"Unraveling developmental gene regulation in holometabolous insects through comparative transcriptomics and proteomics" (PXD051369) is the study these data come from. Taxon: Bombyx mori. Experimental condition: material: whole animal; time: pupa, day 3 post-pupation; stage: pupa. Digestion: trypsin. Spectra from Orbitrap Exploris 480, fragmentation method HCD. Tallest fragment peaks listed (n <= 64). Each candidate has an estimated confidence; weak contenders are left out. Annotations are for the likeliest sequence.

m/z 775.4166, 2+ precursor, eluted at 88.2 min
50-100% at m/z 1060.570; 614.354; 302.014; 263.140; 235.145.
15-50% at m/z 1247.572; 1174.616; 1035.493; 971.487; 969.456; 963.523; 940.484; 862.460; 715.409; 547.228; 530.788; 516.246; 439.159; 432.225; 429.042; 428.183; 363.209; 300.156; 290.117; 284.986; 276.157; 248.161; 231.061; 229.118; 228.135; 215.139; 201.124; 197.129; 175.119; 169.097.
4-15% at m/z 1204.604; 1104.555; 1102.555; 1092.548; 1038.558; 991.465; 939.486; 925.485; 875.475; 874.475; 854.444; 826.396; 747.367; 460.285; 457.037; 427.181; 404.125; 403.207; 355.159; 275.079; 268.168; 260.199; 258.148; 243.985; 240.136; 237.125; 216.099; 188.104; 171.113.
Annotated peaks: 235.145 a2, 260.199 y2, 263.140 b2, 530.788 y9++, 614.354 y5, 715.409 y6, 862.460 y7, 963.523 y8, 1060.570 y9, 1174.616 y10
Likeliest peptide: YVLNPTFTPEQIK, 99%
PTMs: none
Formula: C73H112N16O21
Theoretical neutral mass: 1548.8188 Da
Mass error: -0.1 ppm
Explained intensity: 28%
Backbone bonds with an ion: 8 of 12
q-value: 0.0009
Organism: Bombyx mori
Neutral mass: 1548.819 Da